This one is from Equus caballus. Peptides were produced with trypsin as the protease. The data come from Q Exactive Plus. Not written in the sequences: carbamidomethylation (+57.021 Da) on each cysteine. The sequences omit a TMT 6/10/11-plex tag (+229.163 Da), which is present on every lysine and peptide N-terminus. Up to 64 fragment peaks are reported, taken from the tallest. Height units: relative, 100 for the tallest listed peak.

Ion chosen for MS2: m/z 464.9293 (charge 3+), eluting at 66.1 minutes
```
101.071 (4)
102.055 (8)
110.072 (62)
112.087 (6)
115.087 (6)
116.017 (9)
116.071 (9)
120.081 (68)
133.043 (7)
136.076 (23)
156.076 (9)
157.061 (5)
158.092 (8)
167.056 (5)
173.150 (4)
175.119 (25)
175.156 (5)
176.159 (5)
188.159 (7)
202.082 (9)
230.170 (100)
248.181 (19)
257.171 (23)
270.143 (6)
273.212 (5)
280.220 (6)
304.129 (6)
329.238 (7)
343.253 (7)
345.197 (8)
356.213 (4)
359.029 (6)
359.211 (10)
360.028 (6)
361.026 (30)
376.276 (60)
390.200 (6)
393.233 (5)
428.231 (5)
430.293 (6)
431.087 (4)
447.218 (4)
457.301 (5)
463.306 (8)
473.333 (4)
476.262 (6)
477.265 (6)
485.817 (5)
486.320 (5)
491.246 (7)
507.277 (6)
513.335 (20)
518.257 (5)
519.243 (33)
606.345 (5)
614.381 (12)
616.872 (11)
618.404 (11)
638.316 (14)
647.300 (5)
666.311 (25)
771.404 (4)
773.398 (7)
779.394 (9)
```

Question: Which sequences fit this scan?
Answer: ECFLTHK
Confidence in the match: near certain, 99%

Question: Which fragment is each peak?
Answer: 230.170 whole tag | 120.081 F immonium | 110.072 H immonium | 376.276 y1 | 519.243 b2 | 666.311 b3 | 257.171 y2²⁺ | 513.335 y2 | 638.316 a3 | 614.381 y3 | 359.211 b1 | 779.394 b4 | 102.055 E immonium | 133.043 C(cam) immonium | 491.246 a2

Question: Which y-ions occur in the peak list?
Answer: y1, y2 and y3.

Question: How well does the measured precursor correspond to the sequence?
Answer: theoretical_mz=464.9285; error=+1.7 ppm.

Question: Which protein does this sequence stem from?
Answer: Albumin (ALB, P35747), residues 124 to 130; number of other genes with the same peptide: 1.